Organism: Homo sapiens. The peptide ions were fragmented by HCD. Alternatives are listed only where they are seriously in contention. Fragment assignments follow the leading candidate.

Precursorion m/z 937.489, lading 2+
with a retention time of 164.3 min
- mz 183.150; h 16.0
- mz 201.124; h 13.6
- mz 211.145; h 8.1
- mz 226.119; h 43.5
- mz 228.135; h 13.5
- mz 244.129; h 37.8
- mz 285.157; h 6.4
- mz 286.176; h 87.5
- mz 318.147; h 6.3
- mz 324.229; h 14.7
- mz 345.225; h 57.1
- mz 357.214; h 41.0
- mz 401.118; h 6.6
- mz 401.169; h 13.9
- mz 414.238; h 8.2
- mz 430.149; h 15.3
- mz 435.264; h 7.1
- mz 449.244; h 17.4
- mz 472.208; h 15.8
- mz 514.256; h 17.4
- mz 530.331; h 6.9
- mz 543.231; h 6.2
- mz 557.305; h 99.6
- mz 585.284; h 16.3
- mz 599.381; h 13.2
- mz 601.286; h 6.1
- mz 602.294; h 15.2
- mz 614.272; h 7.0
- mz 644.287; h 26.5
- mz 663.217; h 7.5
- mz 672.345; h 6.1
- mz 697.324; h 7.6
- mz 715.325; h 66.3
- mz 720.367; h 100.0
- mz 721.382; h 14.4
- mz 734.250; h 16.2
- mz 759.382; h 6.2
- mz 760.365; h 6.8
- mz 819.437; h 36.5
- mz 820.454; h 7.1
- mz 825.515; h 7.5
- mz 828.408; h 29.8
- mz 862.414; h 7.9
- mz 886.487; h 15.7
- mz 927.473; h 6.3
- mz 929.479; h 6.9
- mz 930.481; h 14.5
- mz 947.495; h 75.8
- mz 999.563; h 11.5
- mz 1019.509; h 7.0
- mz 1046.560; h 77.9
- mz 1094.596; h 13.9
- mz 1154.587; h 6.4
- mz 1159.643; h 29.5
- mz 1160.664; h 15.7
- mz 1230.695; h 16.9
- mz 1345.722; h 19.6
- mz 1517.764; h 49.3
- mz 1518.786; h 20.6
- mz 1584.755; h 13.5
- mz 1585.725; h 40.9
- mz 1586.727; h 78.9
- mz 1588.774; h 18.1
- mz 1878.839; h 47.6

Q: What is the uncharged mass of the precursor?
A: From (m/z − 1.00728) × 2 we get 1872.963 Da.

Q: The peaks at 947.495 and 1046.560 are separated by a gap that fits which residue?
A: Measured gap 99.065 versus residue mass 99.068: a match to valine (V).

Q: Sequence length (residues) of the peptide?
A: Its length is 17 residues.

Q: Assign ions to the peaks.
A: [(345.225, "y3 +GIR"), (557.305, "y5 +PD"), (720.367, "y6 +Y"), (819.437, "y7 +V"), (947.495, "y8 +Q"), (1046.560, "y9 +V"), (1159.643, "y10 +L"), (1230.695, "y11 +A"), (1345.722, "y12 +D"), (1517.764, "y14 +GD"), (759.382, "y14^2+"), (244.129, "b2 +[+43.0058]-SL"), (357.214, "b3 +L"), (414.238, "b4 +G"), (644.287, "b6 +DD"), (715.325, "b7 +A"), (828.408, "b8 +L"), (927.473, "b9 +V"), (1154.587, "b11 +QV"), (929.479, "y8-H2O"), (930.481, "y8-NH3"), (226.119, "b2-H2O"), (697.324, "b7-H2O"), (228.135, "internal VQ"), (401.169, "internal LGDD")]

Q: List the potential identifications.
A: [+43.0058]-SLLGDDALVQVYPDGIR (confidence 99%)

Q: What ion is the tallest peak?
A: The identity of the m/z 720.367 peak is y6: the last 6 residues (YPDGIR), charge 1+.